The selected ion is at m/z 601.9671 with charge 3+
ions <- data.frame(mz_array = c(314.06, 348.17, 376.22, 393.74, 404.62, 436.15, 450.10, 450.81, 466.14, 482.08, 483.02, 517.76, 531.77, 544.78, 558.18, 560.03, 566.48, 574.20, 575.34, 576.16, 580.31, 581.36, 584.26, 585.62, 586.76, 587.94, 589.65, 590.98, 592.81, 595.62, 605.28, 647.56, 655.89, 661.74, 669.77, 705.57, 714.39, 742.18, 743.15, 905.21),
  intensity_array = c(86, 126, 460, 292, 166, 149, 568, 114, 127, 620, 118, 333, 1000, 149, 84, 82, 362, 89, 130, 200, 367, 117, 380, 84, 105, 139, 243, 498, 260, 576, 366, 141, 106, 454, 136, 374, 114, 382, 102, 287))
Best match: [+229.1629]-VHC[+57.0215]C[+57.0215]LYFIPATGH
Probability correct: 0.99
Close rivals: none found
PTMs: a TMT 6/10/11-plex tag on the N-terminus, carbamidomethylation on C3 and carbamidomethylation on C4; Calculated monoisotopic mass: 1802.8799 Da; Intensity explained: 46%; Taxon: Mus musculus; Residues whose order the peaks leave open: V1-H2, P9-A10, T11-H13
Ion assignments: 531.77 b6 2+, 482.08 y5, 450.10 b5 2+, 661.74 b8 2+, 742.18 y7, 605.28 b7 2+, 393.74 b4 2+, 905.21 y8, 589.65 y10 2+, 669.77 y11 2+, 466.14 b2, 483.02 y5 13C, 743.15 y7 13C, 314.06 y3

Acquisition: Sample source (organism): Mus musculus. Digestion enzyme: trypsin. Fragmentation technique: CID. MS2 resolution: low (0.5 m/z tolerance).